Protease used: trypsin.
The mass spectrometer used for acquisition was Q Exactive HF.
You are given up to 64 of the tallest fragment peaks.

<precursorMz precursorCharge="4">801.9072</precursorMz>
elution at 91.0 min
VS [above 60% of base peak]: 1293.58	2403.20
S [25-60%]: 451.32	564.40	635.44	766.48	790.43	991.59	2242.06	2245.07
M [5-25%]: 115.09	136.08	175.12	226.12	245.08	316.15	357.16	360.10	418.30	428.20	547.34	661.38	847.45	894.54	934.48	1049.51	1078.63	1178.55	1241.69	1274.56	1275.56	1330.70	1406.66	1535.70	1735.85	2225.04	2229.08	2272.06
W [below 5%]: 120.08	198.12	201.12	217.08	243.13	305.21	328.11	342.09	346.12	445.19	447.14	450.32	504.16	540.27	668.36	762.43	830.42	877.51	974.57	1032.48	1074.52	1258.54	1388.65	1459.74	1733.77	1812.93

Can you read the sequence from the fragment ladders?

Since the precursor at m/z 801.9072 has charge 4+, its neutral mass is 3203.600 Da.

Beginning at water plus a proton (19.018), read the y ions from the C-terminus:
y1 451.32: +432.30 = K(+304.21)
y2 564.40: +113.08 = L/I
y3 635.44: +71.04 = A
y4 766.48: +131.04 = M
y5 894.54: +128.06 = Q
y6 991.59: +97.05 = P
y7 1078.63: +87.04 = S
y8 1241.69: +163.06 = Y
Mass difference, last y ion to MH+: 1962.92 = an unread stretch

b-ion series, N-terminus onward, starting at 1.007 (a proton):
b1 418.30: +417.29 = L/I with the terminal +304.21
b2 547.34: +129.04 = E
b3 661.38: +114.04 = N
b4 790.43: +129.05 = E
b5 847.45: +57.02 = G
b6 934.48: +87.03 = S
b7 1049.51: +115.03 = D
b8 1178.55: +129.04 = E
b9 1293.58: +115.03 = D
b10 1406.66: +113.08 = L/I
b11 1535.70: +129.04 = E

Given the precursor mass, the b ion at 1535.70 and the y ion at 1241.69 break bonds that are 428.22 apart: an unread stretch

From these steps alone: (+304.21)-LENEGSDEDLE(428.22 Da)YSPQMALK(+304.21). L stands for leucine or isoleucine, which have the same mass.

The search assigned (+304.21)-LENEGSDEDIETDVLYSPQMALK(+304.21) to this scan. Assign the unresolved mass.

TDVL weighs 428.227, for the gap of 428.22.
The peptide's calculated mass is 3203.604 Da.

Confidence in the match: 99%
Peak assignments:
* 136.08 = imm. Y
* 198.12 = int PQ-CO
* 217.08 = int TD
* 226.12 = int PQ
* 243.13 = int IE
* 245.08 = int DE
* 305.21 = intact tag
* 316.15 = int TDV
* 328.11 = int ETD-H2O
* 342.09 = int DED-H2O
* 346.12 = int ETD
* 357.16 = int PQM
* 360.10 = int DED
* 418.30 = b1+
* 428.20 = int PQMA
* 445.19 = int ETDV
* 447.14 = int SDED
* 451.32 = y1+
* 547.34 = b2+
* 564.40 = y2+
* 635.44 = y3+
* 661.38 = b3+
* 762.43 = a4+
* 766.48 = y4+
* 790.43 = b4+
* 830.42 = b5-NH3+
* 847.45 = b5+
* 877.51 = y5-NH3+
* 894.54 = y5+
* 934.48 = b6+
* 974.57 = y6-NH3+
* 991.59 = y6+
* 1032.48 = b7-NH3+
* 1049.51 = b7+
* 1078.63 = y7+
* 1178.55 = b8+
* 1241.69 = y8+
* 1275.56 = b9-H2O+
* 1293.58 = b9+
* 1388.65 = b10-H2O+
* 1406.66 = b10+
* 1535.70 = b11+
* 1733.77 = b13-H2O+